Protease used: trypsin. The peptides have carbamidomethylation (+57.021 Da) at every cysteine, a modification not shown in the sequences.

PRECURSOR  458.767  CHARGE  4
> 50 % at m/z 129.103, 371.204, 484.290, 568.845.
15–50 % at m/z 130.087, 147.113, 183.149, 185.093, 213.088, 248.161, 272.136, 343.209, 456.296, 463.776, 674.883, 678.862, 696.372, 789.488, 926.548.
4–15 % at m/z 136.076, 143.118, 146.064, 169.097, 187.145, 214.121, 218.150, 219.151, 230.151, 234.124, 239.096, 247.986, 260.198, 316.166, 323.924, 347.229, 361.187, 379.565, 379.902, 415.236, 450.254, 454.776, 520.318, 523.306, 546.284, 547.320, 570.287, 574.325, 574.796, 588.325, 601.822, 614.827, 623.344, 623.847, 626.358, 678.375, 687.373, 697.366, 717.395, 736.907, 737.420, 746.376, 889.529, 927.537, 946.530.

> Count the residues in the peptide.
Residues: 16.

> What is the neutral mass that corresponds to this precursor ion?
1831.039 Da, calculated as (m/z − 1.00728) × 4.

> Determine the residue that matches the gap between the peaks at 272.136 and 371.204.
Spacing 99.068 -> valine (V), residue mass 99.068.

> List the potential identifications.
1. RDVLPDPIHNSKLVTK - secure

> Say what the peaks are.
y1 +K at 147.113, y2 +T at 248.161, y3 +V at 347.229, y7 at 789.488, y8 +H at 926.548, y8^2 at 463.776, y9^2 +I at 520.318, y10^2 +P at 568.845, y10^3 at 379.565, y11^2 +D at 626.358, y12^2 +P at 674.883, y12^3 at 450.254, b2 +RD at 272.136, b3 +V at 371.204, b4 +L at 484.290, b6 +PD at 696.372, y1-H2O at 129.103, y1-NH3 at 130.087, y2-H2O at 230.151, a3 at 343.209, a4 at 456.296, int PD-CO at 185.093, int PD at 213.088, y10^3+i at 379.902